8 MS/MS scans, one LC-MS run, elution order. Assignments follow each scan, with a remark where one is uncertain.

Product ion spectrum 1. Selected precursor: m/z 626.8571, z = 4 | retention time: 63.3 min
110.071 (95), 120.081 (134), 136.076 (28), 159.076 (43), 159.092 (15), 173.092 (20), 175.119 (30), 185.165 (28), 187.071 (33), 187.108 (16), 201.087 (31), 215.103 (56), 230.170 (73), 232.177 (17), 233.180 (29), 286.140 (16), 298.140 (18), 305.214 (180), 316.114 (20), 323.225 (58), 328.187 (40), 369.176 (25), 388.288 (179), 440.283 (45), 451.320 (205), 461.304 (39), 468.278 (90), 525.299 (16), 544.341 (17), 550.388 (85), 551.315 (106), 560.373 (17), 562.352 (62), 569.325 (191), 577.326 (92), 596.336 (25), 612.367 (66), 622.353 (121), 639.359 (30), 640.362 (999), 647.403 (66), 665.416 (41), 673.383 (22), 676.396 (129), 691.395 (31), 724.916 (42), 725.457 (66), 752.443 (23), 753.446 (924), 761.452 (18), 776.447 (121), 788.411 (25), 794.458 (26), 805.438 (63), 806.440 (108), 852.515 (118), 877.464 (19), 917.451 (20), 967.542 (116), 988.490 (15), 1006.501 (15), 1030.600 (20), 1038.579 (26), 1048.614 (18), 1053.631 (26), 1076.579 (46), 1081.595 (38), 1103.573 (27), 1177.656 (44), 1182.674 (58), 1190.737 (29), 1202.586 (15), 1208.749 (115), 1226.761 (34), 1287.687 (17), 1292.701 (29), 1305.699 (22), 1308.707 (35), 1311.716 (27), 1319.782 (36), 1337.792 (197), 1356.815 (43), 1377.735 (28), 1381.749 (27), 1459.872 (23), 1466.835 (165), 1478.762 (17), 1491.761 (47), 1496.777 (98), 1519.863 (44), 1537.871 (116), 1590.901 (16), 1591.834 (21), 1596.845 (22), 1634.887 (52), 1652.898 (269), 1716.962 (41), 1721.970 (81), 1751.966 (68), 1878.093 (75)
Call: unknown

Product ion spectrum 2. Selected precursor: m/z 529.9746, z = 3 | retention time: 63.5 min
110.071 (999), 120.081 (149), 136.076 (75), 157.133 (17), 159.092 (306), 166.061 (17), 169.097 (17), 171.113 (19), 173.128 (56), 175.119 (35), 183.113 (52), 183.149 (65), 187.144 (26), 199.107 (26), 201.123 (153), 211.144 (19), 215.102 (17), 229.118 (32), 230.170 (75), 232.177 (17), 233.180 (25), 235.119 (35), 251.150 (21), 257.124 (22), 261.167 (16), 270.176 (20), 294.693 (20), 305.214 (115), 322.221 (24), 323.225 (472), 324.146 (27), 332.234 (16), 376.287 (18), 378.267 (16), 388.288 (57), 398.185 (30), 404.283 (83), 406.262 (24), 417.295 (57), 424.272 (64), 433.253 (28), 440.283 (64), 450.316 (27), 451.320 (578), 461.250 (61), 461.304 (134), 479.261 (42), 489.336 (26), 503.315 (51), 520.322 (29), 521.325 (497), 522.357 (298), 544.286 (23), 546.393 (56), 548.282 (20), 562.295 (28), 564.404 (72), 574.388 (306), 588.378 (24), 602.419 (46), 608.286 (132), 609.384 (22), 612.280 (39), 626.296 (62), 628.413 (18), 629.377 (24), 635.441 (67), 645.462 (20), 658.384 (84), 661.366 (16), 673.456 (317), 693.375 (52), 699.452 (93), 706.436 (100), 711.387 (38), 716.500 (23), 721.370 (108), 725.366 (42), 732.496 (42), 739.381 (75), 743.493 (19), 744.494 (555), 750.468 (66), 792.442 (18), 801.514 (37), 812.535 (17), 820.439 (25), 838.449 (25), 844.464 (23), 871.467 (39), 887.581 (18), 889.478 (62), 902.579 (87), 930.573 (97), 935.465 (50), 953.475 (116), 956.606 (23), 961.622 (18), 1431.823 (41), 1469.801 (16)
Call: EVLHM(ox)LVDLAK(tmtpro)
Est. probability: 0.99
PTMs: oxidation on M5 and a TMTpro tag on K11
Elemental formula: C65[13C]7H123N15[15N]2O20S
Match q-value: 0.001
Protein match: Glucose-6-phosphate isomerase (Gpi, Q6P6V0)
Residues: 63-73
Residues whose order the peaks leave open: E1-V2, L3-H4
Explained peaks: [(110.07, "Imm-H"), (201.12, "a2"), (229.12, "b2"), (305.21, "whole tag"), (398.19, "int. LHM(ox)"), (451.32, "y1"), (461.25, "b4-H2O"), (479.26, "b4"), (522.36, "y2"), (562.30, "b5-CH4SO"), (608.29, "b5-H2O"), (626.30, "b5"), (635.44, "y3"), (711.39, "a6"), (721.37, "b6-H2O"), (739.38, "b6"), (750.47, "y4"), (820.44, "b7-H2O"), (838.45, "b7"), (889.48, "b8-CH4SO"), (935.47, "b8-H2O"), (953.48, "b8")]

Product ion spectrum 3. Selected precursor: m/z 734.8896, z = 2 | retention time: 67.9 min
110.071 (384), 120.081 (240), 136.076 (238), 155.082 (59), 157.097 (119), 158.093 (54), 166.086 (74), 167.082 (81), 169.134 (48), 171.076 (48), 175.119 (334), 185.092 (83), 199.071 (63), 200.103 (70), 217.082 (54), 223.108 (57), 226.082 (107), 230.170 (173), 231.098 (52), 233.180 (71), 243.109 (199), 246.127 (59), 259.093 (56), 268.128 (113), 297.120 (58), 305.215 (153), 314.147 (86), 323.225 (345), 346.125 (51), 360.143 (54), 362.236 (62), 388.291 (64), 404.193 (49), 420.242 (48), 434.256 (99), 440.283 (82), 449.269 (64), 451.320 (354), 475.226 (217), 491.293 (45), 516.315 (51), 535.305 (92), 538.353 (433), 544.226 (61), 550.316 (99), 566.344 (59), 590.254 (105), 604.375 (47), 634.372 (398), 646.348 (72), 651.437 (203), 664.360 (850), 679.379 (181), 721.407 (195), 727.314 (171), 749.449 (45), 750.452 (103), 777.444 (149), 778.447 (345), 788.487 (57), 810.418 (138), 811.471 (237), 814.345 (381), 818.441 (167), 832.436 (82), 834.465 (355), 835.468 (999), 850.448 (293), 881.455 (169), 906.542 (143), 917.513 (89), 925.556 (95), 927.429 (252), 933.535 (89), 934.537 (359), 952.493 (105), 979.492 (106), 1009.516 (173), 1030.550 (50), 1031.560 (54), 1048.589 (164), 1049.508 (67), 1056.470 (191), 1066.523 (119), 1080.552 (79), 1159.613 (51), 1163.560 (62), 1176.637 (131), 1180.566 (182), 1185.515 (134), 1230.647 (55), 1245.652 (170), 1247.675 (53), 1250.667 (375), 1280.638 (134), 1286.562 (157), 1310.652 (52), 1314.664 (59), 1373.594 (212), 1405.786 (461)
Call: (tmtpro)-GSTNLGVNQAGF
Est. probability: 0.90
PTMs: a TMTpro tag on the N-terminus
Elemental formula: C57[13C]7H102N16[15N]2O21
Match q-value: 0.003
Protein match: Alpha-adducin (Add1, Q63028)
Residues: 210-221
Residues whose order the peaks leave open: N8-A10
Explained peaks: [(120.08, "Imm-F"), (166.09, "y1"), (223.11, "y2"), (305.22, "whole tag"), (362.24, "b1"), (404.19, "y4-H2O"), (449.27, "b2"), (550.32, "b3"), (646.35, "b4-H2O"), (664.36, "b4"), (749.45, "a5"), (777.44, "b5"), (834.47, "b6"), (933.54, "b7"), (1030.55, "b8-NH3"), (1031.56, "b8-NH3 isotope")]

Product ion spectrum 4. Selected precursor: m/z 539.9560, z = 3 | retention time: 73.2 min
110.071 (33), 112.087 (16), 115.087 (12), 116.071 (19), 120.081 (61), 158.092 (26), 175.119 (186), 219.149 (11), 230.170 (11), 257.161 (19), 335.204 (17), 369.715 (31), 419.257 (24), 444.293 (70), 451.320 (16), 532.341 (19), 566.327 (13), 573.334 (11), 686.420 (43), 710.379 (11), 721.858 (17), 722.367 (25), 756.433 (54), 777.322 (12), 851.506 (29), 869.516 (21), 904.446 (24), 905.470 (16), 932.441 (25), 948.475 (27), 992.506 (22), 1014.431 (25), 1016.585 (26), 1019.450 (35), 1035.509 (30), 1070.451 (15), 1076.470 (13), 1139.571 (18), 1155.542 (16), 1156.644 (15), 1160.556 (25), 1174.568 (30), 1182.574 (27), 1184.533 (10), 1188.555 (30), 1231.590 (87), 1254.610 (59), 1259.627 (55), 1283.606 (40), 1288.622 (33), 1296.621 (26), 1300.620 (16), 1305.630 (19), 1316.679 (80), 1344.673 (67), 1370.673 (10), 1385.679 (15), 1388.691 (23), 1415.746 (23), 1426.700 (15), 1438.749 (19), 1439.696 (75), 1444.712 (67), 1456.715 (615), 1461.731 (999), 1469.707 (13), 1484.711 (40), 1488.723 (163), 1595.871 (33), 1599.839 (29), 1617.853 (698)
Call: (tmtpro)-NFSGAELEGLVR with a sodium ion in place of a proton (+21.982 Da) (unlocalised)
Est. probability: 0.90
Explained peaks: [(112.09, "Imm-R-NH3"), (120.08, "Imm-F"), (158.09, "y1-NH3"), (175.12, "y1"), (257.16, "y2-NH3"), (335.20, "y6-NH3++"), (419.26, "b1"), (444.29, "y4"), (566.33, "b2"), (573.33, "y5"), (686.42, "y6"), (710.38, "b4"), (904.45, "a6"), (932.44, "b6"), (948.48, "y9-NH3"), (1035.51, "y10-NH3"), (1174.57, "b8"), (1182.57, "y11-NH3"), (1231.59, "b9"), (1316.68, "a10"), (1344.67, "b10"), (1617.85, "precursor")]

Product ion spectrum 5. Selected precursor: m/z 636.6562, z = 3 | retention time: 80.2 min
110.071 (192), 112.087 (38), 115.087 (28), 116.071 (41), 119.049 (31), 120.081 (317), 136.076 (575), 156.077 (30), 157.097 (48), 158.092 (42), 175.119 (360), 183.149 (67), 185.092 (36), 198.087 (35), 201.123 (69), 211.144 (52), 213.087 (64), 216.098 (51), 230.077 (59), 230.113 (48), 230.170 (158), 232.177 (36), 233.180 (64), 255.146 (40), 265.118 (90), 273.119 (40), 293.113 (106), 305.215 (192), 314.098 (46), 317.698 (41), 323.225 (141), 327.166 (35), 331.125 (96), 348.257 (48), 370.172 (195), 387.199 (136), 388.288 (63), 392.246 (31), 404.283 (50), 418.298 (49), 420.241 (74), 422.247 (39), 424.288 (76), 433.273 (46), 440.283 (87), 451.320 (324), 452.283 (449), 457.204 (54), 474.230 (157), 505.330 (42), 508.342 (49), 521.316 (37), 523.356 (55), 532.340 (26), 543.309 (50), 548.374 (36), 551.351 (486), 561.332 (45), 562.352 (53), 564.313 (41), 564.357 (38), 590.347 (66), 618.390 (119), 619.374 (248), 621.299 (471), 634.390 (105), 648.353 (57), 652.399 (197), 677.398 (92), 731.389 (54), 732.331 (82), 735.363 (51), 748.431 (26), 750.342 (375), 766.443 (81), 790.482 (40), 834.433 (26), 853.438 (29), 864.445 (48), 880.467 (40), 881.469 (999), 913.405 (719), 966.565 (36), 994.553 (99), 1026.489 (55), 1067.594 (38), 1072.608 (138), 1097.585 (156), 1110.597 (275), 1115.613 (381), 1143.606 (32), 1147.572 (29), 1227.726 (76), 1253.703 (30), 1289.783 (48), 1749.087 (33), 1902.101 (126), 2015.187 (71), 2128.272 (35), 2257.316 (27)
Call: (tmtpro)-FVTNDIYEFSPDR isolated at M+1
Est. probability: 0.99
PTMs: a TMTpro tag on the N-terminus
Elemental formula: C81[13C]7H128N18[15N]2O27
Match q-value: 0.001
Protein match: Layilin (Layn, A0ABK0L4T7)
Residues: 350-362
Residues whose order the peaks leave open: P11-D12
Explained peaks: [(112.09, "Imm-R-NH3"), (120.08, "Imm-F"), (136.08, "Imm-Y"), (157.10, "int. SP-CO"), (158.09, "y1-NH3"), (175.12, "y1"), (185.09, "int. SP"), (198.09, "int. TN-H2O"), (201.12, "int. VT"), (213.09, "int. PD"), (216.10, "int. TN"), (230.08, "int. ND"), (265.12, "int. YE-CO"), (273.12, "y2-NH3"), (293.11, "int. YE"), (305.22, "whole tag"), (331.13, "int. TND"), (370.17, "y3-NH3"), (387.20, "y3"), (424.29, "a1"), (452.28, "b1"), (457.20, "y7++"), (474.23, "y4"), (523.36, "a2"), (551.35, "b2"), (621.30, "y5"), (634.39, "b3-H2O"), (652.40, "b3"), (732.33, "y6-H2O"), (748.43, "b4-H2O"), (750.34, "y6"), (766.44, "b4"), (864.45, "b5-NH3"), (881.47, "b5"), (913.41, "y7"), (994.55, "b6"), (1026.49, "y8")]

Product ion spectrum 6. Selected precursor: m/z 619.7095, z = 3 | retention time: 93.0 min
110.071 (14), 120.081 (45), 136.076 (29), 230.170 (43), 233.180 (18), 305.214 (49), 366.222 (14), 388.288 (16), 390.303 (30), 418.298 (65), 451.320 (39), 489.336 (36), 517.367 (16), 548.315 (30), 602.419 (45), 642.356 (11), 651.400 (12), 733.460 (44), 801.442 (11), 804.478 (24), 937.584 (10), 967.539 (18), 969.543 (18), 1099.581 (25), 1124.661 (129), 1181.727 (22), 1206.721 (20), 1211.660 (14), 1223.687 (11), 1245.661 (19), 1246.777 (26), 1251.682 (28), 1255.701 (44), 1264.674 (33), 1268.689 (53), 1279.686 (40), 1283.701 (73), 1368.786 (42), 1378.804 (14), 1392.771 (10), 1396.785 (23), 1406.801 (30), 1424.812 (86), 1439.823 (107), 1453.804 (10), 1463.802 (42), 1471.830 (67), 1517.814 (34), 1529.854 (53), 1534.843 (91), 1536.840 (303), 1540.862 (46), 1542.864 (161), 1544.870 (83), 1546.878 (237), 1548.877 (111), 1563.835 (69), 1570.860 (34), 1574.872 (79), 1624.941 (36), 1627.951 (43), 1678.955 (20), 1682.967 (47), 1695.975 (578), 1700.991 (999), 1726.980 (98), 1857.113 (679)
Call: none found

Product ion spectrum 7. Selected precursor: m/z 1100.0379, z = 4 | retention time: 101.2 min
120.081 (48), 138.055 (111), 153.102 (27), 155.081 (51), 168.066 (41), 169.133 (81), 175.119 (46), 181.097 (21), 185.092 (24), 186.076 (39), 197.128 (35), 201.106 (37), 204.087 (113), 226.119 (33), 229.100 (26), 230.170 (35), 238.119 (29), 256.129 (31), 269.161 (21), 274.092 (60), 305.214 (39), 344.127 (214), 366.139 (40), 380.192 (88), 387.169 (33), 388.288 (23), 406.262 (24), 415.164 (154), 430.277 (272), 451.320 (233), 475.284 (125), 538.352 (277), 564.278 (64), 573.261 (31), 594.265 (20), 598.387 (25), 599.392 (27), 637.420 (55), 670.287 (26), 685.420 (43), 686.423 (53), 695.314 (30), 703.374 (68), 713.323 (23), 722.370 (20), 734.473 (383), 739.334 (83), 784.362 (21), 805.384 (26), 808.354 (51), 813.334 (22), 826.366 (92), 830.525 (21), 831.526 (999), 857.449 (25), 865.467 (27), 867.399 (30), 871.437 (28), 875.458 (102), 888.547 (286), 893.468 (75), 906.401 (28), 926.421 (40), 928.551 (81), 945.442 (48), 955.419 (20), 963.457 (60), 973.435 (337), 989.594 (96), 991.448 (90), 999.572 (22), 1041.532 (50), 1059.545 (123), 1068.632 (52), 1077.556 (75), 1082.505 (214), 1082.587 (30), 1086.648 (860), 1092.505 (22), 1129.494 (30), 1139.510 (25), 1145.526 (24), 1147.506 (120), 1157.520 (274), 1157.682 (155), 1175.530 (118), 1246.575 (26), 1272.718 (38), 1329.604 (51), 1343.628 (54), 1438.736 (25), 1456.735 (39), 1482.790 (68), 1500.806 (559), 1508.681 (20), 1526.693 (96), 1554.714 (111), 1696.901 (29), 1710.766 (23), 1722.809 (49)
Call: (tmtpro)-TS(ph)PSSFPSPGPQPSGPSWTATFDPVPMDAPTGPPVSK(tmtpro)
Est. probability: 0.98
PTMs: a TMTpro tag on the N-terminus, phosphorylation on S2 and a TMTpro tag on K37
Elemental formula: C183[13C]14H297N42[15N]4O63PS
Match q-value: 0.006
Protein match: Protein phosphatase 6, regulatory subunit 1 (Ppp6r1, A0ABK0LTU6)
Residues: 719-755
Residues whose order the peaks leave open: P3-F6, P7-S8, P9-G10, P11-Q12, P13-V25, P26-M27
Explained peaks: [(120.08, "Imm-F"), (155.08, "int. PG"), (169.13, "int. PV-CO"), (185.09, "int. PS"), (197.13, "int. PV"), (201.11, "int. PM-CO"), (226.12, "int. PQ"), (229.10, "int. PM"), (238.12, "int. PTG-H2O"), (256.13, "int. PTG"), (305.21, "whole tag"), (344.13, "int. PMD"), (380.19, "int. PGPQ"), (406.26, "b1"), (415.16, "int. PMDA"), (451.32, "y1"), (475.28, "b2-H3PO4"), (538.35, "y2"), (564.28, "int. PSPGPQ"), (573.26, "b2"), (637.42, "y3"), (734.47, "y4"), (739.33, "b4-H2O"), (826.37, "b5-H2O"), (831.53, "y5"), (888.55, "y6"), (893.47, "b6-H3PO4"), (973.44, "b6-H2O"), (989.59, "y7"), (991.45, "b6"), (1068.63, "y8-H2O"), (1077.56, "b8-H3PO4"), (1086.65, "y8"), (1157.52, "b8-H2O"), (1157.68, "y9"), (1175.53, "b8"), (1272.72, "y10"), (1329.60, "b10"), (1456.74, "b12-H3PO4"), (1482.79, "y12-H2O"), (1500.81, "y12"), (1554.71, "b12")]

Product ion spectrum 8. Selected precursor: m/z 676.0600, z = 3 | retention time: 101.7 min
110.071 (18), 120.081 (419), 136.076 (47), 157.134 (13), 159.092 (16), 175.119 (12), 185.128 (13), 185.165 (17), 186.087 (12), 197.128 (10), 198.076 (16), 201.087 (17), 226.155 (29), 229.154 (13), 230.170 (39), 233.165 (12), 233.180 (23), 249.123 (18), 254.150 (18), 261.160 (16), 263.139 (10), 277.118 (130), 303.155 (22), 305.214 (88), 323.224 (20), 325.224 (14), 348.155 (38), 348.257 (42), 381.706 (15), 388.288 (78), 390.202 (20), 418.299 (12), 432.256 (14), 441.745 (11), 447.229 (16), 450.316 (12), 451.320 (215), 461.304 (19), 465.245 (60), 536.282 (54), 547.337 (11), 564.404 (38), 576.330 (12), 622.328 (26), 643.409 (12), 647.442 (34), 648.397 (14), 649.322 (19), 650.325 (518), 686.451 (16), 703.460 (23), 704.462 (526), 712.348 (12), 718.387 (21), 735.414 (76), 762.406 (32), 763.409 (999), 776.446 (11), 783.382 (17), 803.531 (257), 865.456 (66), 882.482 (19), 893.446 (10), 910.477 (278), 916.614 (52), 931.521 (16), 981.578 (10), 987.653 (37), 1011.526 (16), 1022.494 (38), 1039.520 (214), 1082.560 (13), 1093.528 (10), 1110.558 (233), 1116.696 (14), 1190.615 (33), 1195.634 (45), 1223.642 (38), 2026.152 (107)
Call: (tmtpro)-C(cam)ANLFEALVGT(-h2o)LK(tmtpro)
Est. probability: 0.90
PTMs: a TMTpro tag on the N-terminus, carbamidomethylation on C1, dehydration on T11 and a TMTpro tag on K13
Elemental formula: C80[13C]14H154N18[15N]4O24S
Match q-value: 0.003
Protein match: Costars family protein ABRACL (Abracl, A6JP92)
Residues: 48-60
Residues whose order the peaks leave open: none
Explained peaks: [(120.08, "Imm-F"), (157.13, "int. AL-CO"), (185.13, "int. AL"), (186.09, "int. AN"), (197.13, "int. T(-h2o)L"), (201.09, "int. EA"), (233.17, "int. LF-CO"), (249.12, "int. FE-CO"), (254.15, "int. GT(-h2o)L"), (261.16, "int. LF"), (277.12, "int. FE"), (305.21, "whole tag"), (348.16, "int. FEA"), (390.20, "int. LFE"), (451.32, "y1"), (465.25, "b1"), (536.28, "b2"), (564.40, "y2"), (622.33, "a3"), (647.44, "y3"), (650.33, "b3"), (686.45, "y4-H2O"), (704.46, "y4"), (735.41, "a4"), (763.41, "b4"), (803.53, "y5"), (882.48, "a5"), (893.45, "b5-NH3"), (910.48, "b5"), (916.61, "y6"), (987.65, "y7"), (1011.53, "a6"), (1022.49, "b6-NH3"), (1039.52, "b6"), (1082.56, "a7"), (1093.53, "b7-NH3"), (1110.56, "b7"), (1116.70, "y8"), (1223.64, "b8"), (2026.15, "precursor")]

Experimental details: The analysed material came from Rattus norvegicus. Sample details: material: hippocampus; time: young adult (8 weeks old at start); tmt mix: ethanol gavage and water gavage rats; fraction: 23. The peptides result from digestion with trypsin. Run on Q Exactive HF.